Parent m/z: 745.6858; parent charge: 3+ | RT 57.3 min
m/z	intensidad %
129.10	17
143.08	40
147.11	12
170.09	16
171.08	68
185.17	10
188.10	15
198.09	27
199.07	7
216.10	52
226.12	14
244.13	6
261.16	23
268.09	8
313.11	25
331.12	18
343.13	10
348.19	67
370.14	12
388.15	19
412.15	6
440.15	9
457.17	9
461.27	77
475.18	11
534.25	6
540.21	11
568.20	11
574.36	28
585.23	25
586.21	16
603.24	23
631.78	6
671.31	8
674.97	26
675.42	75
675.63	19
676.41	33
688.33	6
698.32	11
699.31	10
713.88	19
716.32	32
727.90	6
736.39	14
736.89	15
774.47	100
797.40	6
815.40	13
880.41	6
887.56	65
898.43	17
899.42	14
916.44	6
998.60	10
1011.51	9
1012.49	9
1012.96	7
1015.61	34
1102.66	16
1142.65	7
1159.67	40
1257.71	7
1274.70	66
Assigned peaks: y1-H2O at 129.10, y1 at 147.11, a2 at 185.17, y3-NH3 at 244.13, y3 at 261.16, y6 at 534.25, y13²⁺ at 631.78, y7 at 671.31, y19³⁺ at 674.97
Match: VIPQFM[+15.9949]LQGGDFTNHN[+0.9840]GTGGK - likely, 70%; alternatively something unlisted - unlikely, 30%
Observed mass: 2234.036 Da

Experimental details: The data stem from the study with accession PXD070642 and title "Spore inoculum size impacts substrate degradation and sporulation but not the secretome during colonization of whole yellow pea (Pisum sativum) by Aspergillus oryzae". Organisms in this study: Lathyrus oleraceus and Aspergillus oryzae RIB40. The study asks how spore inoculum size affects solid-state fermentation of whole yellow pea by Aspergillus oryzae, grown for 7 days. Aqueous extracts of colonized peas from different inoculum sizes were compared by secretome proteomics, alongside enzyme assays, colonization, biomass loss and sporulation. Recorded for this sample: material: aqueous extract of colonized pea; time: 7 days; medium: whole yellow pea (solid-state fermentation). The digest was prepared with trypsin. Acquisition instrument: Orbitrap Exploris 480.